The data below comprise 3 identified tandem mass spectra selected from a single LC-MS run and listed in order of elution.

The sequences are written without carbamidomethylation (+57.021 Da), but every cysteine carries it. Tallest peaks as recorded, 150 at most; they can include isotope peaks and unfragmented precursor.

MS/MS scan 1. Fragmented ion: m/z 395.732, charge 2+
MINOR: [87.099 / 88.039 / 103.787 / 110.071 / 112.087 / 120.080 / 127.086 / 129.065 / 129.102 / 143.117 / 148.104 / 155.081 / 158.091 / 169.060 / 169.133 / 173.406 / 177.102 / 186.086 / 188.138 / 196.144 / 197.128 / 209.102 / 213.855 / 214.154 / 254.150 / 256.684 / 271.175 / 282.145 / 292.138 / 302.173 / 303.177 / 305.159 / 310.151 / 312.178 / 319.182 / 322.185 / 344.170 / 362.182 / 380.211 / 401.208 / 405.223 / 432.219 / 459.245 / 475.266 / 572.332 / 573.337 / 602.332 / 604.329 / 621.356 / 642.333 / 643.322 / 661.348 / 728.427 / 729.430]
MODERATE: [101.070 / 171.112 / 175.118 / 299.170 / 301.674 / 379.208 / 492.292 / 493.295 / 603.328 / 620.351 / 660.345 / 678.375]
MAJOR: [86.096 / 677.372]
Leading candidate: LGQLGFR 99%
Chemical formula: C36H59N11O9; Protein's organism: Ferrimicrobium acidiphilum; Measured neutral mass: 789.449 Da
Annotated peaks: immonium L/I = 86.096, immonium L/I iso1 = 87.099, immonium Q = 101.070, immonium R-NH3 = 112.087, immonium F = 120.080, a2 = 143.117, y1-NH3 = 158.091, b2 = 171.112, y1 = 175.118, internal GQ = 186.086, a3 = 271.175, b3-NH3 = 282.145, b3 = 299.170, y2-NH3 = 305.159, y2 = 322.185, y3-NH3 = 362.182, y3 = 379.208, y3 iso1 = 380.211, y4-NH3 = 475.266, y4 = 492.292, y4 iso1 = 493.295, y5-NH3 = 603.328, y5-NH3 iso1 = 604.329, y5 = 620.351, y5 iso1 = 621.356, y6-NH3 = 660.345, y6-NH3 iso1 = 661.348, y6 = 677.372, y6 iso1 = 678.375

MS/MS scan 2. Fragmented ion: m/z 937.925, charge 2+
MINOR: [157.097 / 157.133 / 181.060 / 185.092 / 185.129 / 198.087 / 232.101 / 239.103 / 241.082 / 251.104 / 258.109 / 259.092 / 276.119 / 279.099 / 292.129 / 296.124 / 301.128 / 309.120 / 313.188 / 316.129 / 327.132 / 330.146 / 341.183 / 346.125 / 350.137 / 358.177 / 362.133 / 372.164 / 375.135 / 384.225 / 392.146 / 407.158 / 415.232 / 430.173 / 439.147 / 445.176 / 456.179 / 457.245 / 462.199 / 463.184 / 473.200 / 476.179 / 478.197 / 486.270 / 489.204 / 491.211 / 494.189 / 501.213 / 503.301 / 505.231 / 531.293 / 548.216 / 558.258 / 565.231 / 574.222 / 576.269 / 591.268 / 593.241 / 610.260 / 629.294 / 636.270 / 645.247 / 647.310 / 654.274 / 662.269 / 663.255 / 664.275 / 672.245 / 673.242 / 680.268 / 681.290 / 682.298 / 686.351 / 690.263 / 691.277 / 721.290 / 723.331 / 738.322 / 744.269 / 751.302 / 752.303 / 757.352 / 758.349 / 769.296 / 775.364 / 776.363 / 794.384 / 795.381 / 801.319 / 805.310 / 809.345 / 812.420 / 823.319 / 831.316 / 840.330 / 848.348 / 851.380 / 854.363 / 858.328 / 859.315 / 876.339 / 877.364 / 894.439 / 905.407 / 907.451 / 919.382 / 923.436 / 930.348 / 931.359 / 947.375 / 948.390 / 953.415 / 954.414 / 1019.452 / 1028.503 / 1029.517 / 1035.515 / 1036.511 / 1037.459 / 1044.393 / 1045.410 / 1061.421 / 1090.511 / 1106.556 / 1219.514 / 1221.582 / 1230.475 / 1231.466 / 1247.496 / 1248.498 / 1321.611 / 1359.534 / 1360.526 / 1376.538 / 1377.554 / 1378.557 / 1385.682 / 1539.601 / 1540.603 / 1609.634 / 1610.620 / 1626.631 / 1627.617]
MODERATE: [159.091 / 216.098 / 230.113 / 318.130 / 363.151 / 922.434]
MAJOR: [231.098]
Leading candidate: ALQAFDEFLADYQSQE 99%
Chemical formula: C84H119N19O30; Protein's organism: Ferrimicrobium acidiphilum; Measured neutral mass: 1873.835 Da
Annotated peaks: a2 = 157.133, b2 = 185.129, y2-H2O = 258.109, y2-NH3 = 259.092, y2 = 276.119, b3 = 313.188, y3-NH3 = 346.125, internal ADY = 350.137, y3 = 363.151, b4 = 384.225, internal FDE = 392.146, internal DYQ = 407.158, internal QAFD = 462.199, internal AFDE = 463.184, y4-H2O = 473.200, internal ADYQ = 478.197, y4 = 491.211, internal DYQS = 494.189, a5 = 503.301, internal DEFL = 505.231, b5 = 531.293, b6-NH3 = 629.294, y5-H2O = 636.270, y5 = 654.274, b7-H2O = 757.352, b7-H2O iso1 = 758.349, y6 = 769.296, b7 = 775.364, b7 iso1 = 776.363, y7-NH3 = 823.319, a8 = 894.439, b8-NH3 = 905.407, b8 = 922.434, b8 iso1 = 923.436, y8 = 953.415, y8 iso1 = 954.414, b9 = 1035.515, b9 iso1 = 1036.511, b10 = 1106.556, b11 = 1221.582

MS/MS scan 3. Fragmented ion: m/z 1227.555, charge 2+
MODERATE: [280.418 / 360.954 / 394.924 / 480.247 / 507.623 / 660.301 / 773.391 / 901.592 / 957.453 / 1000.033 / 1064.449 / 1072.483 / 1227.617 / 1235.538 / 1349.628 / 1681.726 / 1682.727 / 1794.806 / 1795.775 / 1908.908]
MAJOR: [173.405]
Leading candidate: M[+15.9949]GDVQLIDSMLYDGLFCAFDK 90%
Chemical formula: C108H164N24O35S3; Protein's organism: Ferrimicrobium acidiphilum; Measured neutral mass: 2453.095 Da
Annotated peaks: y4 = 480.247, b6 = 660.301, b7 = 773.391, y8 = 957.453, y9 = 1072.483, y10 = 1235.538, y14 = 1681.726, y14 iso1 = 1682.727, y15 = 1794.806

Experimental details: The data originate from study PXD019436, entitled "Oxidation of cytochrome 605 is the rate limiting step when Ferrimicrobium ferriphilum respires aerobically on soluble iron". The biological material was derived from Ferrimicrobium acidiphilum DSM 19497. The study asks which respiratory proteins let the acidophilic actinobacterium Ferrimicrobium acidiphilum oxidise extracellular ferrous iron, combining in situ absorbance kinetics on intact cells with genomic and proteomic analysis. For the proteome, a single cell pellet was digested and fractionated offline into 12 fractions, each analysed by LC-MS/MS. Recorded for this sample: strain: DSM 19497; material: cells. The protein sample was treated with trypsin for digestion. Note that the data were acquired on Orbitrap Fusion with HCD fragmentation.